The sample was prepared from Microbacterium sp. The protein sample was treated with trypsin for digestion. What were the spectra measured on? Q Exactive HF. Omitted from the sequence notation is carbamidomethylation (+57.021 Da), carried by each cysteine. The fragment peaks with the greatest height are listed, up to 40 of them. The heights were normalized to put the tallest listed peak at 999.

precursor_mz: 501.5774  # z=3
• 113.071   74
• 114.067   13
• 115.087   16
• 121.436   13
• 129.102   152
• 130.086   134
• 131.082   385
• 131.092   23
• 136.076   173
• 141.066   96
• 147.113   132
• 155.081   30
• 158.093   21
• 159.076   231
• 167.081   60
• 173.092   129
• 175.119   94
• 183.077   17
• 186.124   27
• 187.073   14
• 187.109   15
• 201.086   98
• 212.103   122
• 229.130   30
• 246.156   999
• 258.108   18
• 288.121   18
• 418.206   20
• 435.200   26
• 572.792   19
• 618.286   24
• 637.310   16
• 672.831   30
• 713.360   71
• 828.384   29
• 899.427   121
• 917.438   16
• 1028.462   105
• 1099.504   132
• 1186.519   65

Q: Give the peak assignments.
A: {"131.082": "a2", "141.066": "b2-H2O", "158.093": "y1-NH3", "159.076": "b2", "173.092": "AE-CO internal", "175.119": "y1", "183.077": "AE-H2O internal", "187.073": "AD internal", "201.086": "AE internal", "212.103": "b3-H2O", "229.130": "y2-NH3", "246.156": "y2", "258.108": "ADA internal", "288.121": "SAE internal", "418.206": "y4", "572.792": "y11(2+)", "618.286": "y6", "637.310": "y12(2+)", "672.831": "y13(2+)"}

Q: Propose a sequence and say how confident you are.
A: ASAEADAIRAEGDAR - near certain

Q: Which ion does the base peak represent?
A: The ion observed at m/z 246.156 is y2. It represents the last 2 residues (AR), charge 1+.